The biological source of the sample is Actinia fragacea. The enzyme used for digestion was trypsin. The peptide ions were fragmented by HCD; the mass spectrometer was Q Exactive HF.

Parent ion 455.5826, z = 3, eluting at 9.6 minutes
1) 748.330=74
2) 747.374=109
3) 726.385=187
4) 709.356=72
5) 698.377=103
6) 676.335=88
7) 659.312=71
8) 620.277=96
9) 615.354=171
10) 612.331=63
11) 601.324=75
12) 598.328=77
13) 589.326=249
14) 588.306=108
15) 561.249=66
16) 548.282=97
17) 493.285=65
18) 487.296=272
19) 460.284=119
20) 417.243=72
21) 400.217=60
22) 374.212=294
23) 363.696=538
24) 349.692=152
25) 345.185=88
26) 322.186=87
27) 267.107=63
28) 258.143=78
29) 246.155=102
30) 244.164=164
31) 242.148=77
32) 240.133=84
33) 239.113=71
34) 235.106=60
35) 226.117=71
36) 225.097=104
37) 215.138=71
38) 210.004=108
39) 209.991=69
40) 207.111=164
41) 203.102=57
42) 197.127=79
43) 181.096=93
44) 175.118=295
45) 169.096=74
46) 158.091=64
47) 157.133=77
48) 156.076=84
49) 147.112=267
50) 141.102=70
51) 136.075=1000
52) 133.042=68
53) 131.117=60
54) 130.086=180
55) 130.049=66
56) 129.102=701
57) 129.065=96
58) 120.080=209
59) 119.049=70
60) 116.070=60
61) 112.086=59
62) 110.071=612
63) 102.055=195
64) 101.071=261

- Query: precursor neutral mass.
  It is 1363.726 Da, since (m/z − 1.00728) × 3 gives that value.

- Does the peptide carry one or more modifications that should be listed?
  No modification to report.

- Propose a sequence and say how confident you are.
  KHNLEQQIQAR - 99%

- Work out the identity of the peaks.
  101.071  immonium Q
102.055  immonium E
110.071  immonium H
112.086  immonium R-17
158.091  y(1)-17
175.118  y(1)
246.155  y(2)
363.696  y(6)-17^2
374.212  y(3)
487.296  y(4)
493.285  b(4)
598.328  y(5)-17
615.354  y(5)
726.385  y(6)-17